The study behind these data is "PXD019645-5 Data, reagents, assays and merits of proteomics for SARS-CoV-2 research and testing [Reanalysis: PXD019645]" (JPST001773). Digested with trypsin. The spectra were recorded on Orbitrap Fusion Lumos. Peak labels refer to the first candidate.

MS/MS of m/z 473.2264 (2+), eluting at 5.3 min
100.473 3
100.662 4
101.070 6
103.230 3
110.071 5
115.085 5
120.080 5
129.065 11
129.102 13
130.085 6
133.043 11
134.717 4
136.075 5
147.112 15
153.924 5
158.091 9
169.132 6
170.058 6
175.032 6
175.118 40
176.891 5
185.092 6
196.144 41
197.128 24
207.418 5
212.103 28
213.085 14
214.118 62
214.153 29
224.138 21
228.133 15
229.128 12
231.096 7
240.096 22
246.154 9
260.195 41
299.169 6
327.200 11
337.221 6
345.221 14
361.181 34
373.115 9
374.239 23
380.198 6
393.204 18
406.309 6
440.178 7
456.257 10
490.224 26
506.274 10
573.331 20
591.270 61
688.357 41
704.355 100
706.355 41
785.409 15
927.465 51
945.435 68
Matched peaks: 175.12 y1 +R | 246.15 y2 +A | 345.22 y3 +V | 573.33 y5 +VE | 688.36 y6 +D | 785.41 y7 +P | 393.20 y7++ | 373.12 b3 +C(+57.02)PD | 158.09 y1-NH3 | 229.13 y2-NH3 | 456.26 y4-H2O | 133.04 a1 | 945.44 precursor
Assignment: C(+57.02)PDVEVAR (prob. 0.99)
Chemical formula: C38H64N12O14S; Mass error: -0.3 ppm; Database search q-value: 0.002; Stretches of unproven order: V4-E5